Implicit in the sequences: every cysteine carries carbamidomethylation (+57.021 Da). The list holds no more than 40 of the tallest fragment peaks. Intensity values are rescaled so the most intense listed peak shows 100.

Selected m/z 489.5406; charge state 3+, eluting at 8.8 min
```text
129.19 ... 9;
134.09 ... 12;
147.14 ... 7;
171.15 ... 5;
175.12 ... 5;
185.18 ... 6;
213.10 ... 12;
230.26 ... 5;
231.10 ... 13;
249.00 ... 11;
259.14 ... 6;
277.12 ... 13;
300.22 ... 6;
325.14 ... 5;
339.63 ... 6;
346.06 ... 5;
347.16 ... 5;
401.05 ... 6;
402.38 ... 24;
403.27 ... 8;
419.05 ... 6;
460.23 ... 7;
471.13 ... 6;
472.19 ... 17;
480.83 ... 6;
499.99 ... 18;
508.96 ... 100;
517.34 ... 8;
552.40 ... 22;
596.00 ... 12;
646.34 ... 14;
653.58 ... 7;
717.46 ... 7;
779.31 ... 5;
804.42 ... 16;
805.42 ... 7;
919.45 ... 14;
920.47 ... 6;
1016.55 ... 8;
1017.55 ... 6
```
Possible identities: none found
Neutral mass: 1465.600 Da

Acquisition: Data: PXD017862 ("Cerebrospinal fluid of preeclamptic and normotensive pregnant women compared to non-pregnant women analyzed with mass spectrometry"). Source species: Homo sapiens. The sample: material: cerebrospinal fluid. Enzymatic digestion was performed using trypsin. The measurements used Orbitrap Fusion Lumos as the mass spectrometer and HCD for fragmentation. Fragment m/z values are accurate only to about 0.5.